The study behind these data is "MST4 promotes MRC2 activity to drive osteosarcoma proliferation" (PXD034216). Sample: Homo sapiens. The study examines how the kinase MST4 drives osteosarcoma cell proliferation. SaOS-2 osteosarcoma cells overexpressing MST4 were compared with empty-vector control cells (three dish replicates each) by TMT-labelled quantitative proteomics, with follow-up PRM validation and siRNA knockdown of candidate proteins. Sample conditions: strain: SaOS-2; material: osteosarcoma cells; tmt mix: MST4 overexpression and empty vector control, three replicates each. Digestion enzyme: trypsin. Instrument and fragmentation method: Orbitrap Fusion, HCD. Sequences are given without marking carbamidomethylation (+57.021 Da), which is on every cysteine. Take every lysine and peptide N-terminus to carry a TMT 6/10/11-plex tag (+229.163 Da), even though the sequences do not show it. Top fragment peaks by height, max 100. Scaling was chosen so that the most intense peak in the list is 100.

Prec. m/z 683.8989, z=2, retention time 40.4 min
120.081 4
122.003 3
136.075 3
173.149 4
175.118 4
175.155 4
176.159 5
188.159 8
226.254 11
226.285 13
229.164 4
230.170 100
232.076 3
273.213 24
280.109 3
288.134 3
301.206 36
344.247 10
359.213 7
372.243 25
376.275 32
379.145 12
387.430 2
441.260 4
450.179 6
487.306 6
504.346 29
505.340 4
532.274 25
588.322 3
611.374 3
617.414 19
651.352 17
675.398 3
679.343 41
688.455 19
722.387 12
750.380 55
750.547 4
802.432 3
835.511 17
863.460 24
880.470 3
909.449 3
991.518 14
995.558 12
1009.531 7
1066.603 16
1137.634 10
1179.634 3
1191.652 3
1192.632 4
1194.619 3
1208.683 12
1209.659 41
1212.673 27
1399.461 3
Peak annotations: 376.275 -> y1 +K, 617.414 -> y3 +IQ, 688.455 -> y4 +A, 995.558 -> y6 +CF, 301.206 -> b1 +A, 372.243 -> b2 +A, 532.274 -> b3 +C, 679.343 -> b4 +F, 750.380 -> b5 +A, 863.460 -> b6 +I, 991.518 -> b7 +Q, 487.306 -> y2-NH3, 273.213 -> a1, 344.247 -> a2, 651.352 -> a4, 722.387 -> a5, 232.076 -> int(AC), 379.145 -> int(ACF), 450.179 -> int(ACFA), 120.081 -> imm F, 230.170 -> whole tag
Proposed peptides:
1. AACFAIQK | 99%
Mods: only the fixed ones
Formula: C56[13C]8H105N13[15N]2O15S
Theoretical neutral mass: 1365.7844 Da
Share of listed intensity explained: 64%
Bond coverage: 7 of 7
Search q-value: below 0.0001
Neutral mass: 1365.783 Da
Order not fixed by the main ion series: none